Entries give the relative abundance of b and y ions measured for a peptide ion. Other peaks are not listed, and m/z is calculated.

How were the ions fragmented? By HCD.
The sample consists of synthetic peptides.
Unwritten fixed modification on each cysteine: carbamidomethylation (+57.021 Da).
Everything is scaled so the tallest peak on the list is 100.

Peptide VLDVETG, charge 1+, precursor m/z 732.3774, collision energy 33
328.187=100 (b3+)
213.160=18 (b2+)
427.255=8 (b4+)
177.087=6 (y2+)
556.298=4 (b5+)
306.130=3 (y3+)
657.345=2 (b6+)

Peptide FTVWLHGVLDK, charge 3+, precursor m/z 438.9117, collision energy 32
668.373=100 (y6+)
781.457=70 (y7+)
531.314=68 (y5+)
484.272=53 (y8++)
967.536=46 (y8+)
334.690=38 (y6++)
147.113=36 (y1+)
262.140=30 (y2+)
249.123=22 (b2+)
533.806=22 (y9++)
375.224=18 (y3+)
391.232=15 (y7++)
584.330=11 (y10++)
474.292=8 (y4+)
266.160=2 (y5++)
841.436=1 (b7+)
1066.604=1 (y9+)

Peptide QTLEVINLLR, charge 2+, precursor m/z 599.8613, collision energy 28
628.414=100 (y5+)
727.482=74 (y6+)
969.609=62 (y8+)
856.525=61 (y7+)
515.330=51 (y4+)
230.114=23 (b2+)
175.119=11 (y1+)
288.203=11 (y2+)
401.287=10 (y3+)
1070.657=9 (y9+)
343.198=6 (b3+)
472.240=6 (b4+)
485.308=4 (y8++)
571.309=4 (b5+)
314.711=1 (y5++)
364.245=1 (y6++)
428.766=1 (y7++)

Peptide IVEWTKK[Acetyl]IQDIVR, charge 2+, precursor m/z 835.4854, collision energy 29
729.409=100 (y11++)
913.547=68 (y7+)
664.888=61 (y10++)
1142.689=58 (y9+)
1041.641=56 (y8+)
778.943=38 (y12++)
630.357=37 (y5+)
743.441=37 (y6+)
213.160=34 (b2+)
342.202=34 (b3+)
387.271=32 (y3+)
1328.769=28 (y10+)
1457.811=18 (y11+)
927.530=17 (b7+)
571.848=16 (y9++)
175.119=15 (y1+)
502.298=12 (y4+)
629.329=12 (b5+)
1040.614=12 (b8+)
528.282=11 (b4+)
1283.699=11 (b10+)
521.324=9 (y8++)
274.187=7 (y2+)
757.424=3 (b6+)
1168.672=3 (b9+)

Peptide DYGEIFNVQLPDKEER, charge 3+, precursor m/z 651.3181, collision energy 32
773.379=100 (y6+)
687.854=64 (y11++)
837.428=56 (y14++)
279.098=51 (b2+)
1014.521=44 (y8+)
744.396=36 (y12++)
886.463=36 (y7+)
336.119=33 (b3+)
614.320=28 (y10++)
561.299=26 (y4+)
304.162=21 (y2+)
465.162=21 (b4+)
557.299=15 (y9++)
1113.590=15 (y9+)
1227.633=15 (y10+)
175.119=10 (y1+)
387.193=8 (y6++)
808.918=8 (y13++)
433.204=5 (y3+)
507.764=5 (y8++)
578.246=5 (b5+)
676.326=5 (y5+)
1374.701=5 (y11+)
443.735=3 (y7++)